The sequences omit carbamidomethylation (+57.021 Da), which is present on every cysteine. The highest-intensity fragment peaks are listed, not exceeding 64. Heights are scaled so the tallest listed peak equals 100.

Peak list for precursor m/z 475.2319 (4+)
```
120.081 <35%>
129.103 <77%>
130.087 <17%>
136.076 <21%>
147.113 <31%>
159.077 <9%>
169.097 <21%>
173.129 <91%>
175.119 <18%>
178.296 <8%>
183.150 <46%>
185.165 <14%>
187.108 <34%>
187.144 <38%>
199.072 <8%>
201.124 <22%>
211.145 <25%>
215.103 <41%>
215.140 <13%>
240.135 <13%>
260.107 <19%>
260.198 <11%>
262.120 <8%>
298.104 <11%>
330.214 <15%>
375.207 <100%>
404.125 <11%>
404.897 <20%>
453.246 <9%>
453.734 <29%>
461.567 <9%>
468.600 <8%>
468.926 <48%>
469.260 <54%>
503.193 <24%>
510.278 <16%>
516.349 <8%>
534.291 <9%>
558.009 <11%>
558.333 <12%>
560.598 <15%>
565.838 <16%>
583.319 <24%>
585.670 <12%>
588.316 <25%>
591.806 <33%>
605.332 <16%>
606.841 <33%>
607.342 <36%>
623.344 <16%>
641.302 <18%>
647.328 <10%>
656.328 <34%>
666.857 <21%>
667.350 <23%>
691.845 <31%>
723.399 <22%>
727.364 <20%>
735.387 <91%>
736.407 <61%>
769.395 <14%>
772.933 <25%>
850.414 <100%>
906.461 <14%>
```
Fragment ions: 175.119 is y1; 641.302 is y5; 769.395 is y6; 906.461 is y7; 453.734 is y7^2; 510.278 is y8^2; 591.806 is y9^2; 656.328 is y10^2; 691.845 is y11^2; 461.567 is y11^3; 727.364 is y12^2; 201.124 is b2; 647.328 is y10-H2O^2; 173.129 is a2; 136.076 is Y immonium
Call: SLEDAAEYIHKAEHER (99%)
Formula: C81H124N24O29
Share of listed intensity explained: 22%
Backbone bonds with an ion: 10 of 15
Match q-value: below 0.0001
Neutral mass: 1896.898 Da
Order not shown by the fragments: S1-L2, E3-D4, A12-E15
Further peaks fit a co-eluting peptide: VDFNVPMK/2 at m/z 475.25, with 147.113 is y1; 215.103 is b2; 375.207 is y3; 588.316 is y5; 735.387 is y6; 850.414 is y7

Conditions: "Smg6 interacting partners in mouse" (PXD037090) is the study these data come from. Sample origin: Mus musculus. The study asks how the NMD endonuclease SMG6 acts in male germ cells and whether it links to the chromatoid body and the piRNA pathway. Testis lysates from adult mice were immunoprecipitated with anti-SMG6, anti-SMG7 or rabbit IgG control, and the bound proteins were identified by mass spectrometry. Sample details: material: chromatoid body from testis; genotype: control (Smg6 floxed, Ngn3-Cre negative); extract: DDX4 immunoprecipitation (chromatoid body isolation). Proteins were proteolysed with trypsin. The peptide ions were fragmented by HCD; the mass spectrometer was LTQ Orbitrap Elite.